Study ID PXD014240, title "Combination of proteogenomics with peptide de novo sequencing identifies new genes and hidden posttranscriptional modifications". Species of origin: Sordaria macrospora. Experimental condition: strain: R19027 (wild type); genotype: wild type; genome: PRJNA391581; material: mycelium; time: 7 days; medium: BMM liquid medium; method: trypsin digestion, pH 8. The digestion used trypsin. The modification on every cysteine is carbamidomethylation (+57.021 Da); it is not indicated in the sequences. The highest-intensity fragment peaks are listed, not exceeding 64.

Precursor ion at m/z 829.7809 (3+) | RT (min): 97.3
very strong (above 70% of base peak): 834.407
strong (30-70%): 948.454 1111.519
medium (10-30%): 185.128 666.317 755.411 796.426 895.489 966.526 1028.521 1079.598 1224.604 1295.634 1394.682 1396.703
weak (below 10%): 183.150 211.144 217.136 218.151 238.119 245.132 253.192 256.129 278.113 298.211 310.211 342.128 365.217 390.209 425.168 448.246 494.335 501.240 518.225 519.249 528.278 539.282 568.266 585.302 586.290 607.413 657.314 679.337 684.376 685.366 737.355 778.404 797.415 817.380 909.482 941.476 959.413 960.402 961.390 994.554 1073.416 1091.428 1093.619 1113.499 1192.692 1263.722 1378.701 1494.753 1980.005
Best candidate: AIIPLVGGDGTVVALYNPAFENTR - very strong
Formula: C113H179N29O34
Theoretical neutral mass: 2486.3169 Da
Explained intensity: 63%
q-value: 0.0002
Taxon: Sordaria macrospora
Measured neutral mass: 2486.321 Da
Annotation: y3 at 390.209, y4 at 519.249, y5 at 666.317, y6 at 737.355, y7 at 834.407, y8 at 948.454, y9 at 1111.519, y10 at 1224.604, y11 at 1295.634, y12 at 1394.682, y19 at 1980.005, b2 at 185.128, b3 at 298.211, b6 at 607.413, b11 at 994.554, b12 at 1093.619, b13 at 1192.692, b14 at 1263.722, y4-18 at 501.240, y7-17 at 817.380, IP-28 internal at 183.150, IP internal at 211.144, YN internal at 278.113, PLV internal at 310.211, PLVGGD internal at 539.282